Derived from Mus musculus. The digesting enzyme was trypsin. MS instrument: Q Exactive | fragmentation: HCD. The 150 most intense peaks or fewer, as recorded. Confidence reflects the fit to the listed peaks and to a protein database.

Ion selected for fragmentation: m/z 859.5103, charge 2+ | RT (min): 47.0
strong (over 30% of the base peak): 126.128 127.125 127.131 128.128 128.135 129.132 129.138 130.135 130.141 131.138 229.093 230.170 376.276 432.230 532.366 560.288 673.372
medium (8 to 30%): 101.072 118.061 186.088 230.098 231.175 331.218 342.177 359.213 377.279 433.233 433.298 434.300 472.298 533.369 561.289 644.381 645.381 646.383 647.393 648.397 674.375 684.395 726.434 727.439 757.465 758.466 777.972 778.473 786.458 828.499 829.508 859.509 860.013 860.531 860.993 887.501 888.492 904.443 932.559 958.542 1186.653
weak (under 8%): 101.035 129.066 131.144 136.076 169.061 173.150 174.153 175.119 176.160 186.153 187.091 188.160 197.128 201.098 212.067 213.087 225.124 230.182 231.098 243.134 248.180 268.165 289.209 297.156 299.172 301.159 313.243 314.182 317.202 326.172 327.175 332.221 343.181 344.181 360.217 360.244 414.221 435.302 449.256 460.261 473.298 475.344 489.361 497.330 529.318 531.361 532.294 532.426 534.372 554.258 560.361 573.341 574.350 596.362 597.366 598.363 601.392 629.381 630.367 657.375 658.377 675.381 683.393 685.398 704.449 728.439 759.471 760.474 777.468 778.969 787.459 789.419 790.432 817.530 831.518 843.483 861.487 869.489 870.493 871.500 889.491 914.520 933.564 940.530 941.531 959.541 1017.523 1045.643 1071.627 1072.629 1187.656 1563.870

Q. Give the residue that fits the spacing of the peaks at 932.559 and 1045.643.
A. The match is leucine or isoleucine (L/I): gap 113.084, residue mass 113.084.

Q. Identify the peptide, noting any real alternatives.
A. [+229.1629]-SDQIITAIN[+0.9840]GVK[+229.1629]
Certainty: 99%
Alternatives: none in contention

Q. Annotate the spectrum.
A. Q immonium at 101.07 | tag reporter at 126.13 | tag reporter at 127.13 | tag reporter at 127.13 | tag reporter at 128.13 | tag reporter at 128.14 | tag reporter at 129.13 | tag reporter at 129.14 | tag reporter at 130.14 | tag reporter at 130.14 | tag reporter at 131.14 | tag reporter at 131.14 | intact tag at 230.17 | intact tag isotope at 231.18 | a(1) at 289.21 | b(1) at 317.20 | y(1) at 376.28 | y(1) isotope at 377.28 | b(2)-H2O at 414.22 | b(2) at 432.23 | b(2) isotope at 433.23 | y(2) at 475.34 | a(3) at 532.29 | y(3) at 532.37 | y(3) isotope at 533.37 | y(3) 2nd isotope at 534.37 | b(3) at 560.29 | b(3) isotope at 561.29 | y(4)-H2O at 629.38 | y(4)-NH3 at 630.37 | a(4) at 645.38 | a(4) isotope at 646.38 | y(4) at 647.39 | y(4) isotope at 648.40 | b(4) at 673.37 | b(4) isotope at 674.38 | b(4) 2nd isotope at 675.38 | a(5) at 758.47 | a(5) isotope at 759.47 | y(5) at 760.47 | b(5) at 786.46 | b(5) isotope at 787.46 | y(6) at 831.52 | p^2 at 859.51 | p^2 isotope at 860.01 | b(6)-H2O at 869.49 | b(6)-H2O isotope at 870.49 | b(6)-H2O 2nd isotope at 871.50 | b(6) at 887.50 | y(7) at 932.56 | y(7) isotope at 933.56 | b(7)-H2O at 940.53 | b(7)-H2O isotope at 941.53 | b(7) at 958.54 | b(7) isotope at 959.54 | y(8) at 1045.64 | b(8) at 1071.63 | b(8) isotope at 1072.63 | b(9) at 1186.65 | b(9) isotope at 1187.66

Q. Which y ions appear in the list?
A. y1, y2, y3, y4, y5, y6, y7 and y8.

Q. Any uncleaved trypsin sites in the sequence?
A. Missed cleavages: none.

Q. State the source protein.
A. Polyribonucleotide nucleotidyltransferase 1, mitochondrial (Pnpt1, Q8K1R3), residues 408 to 419.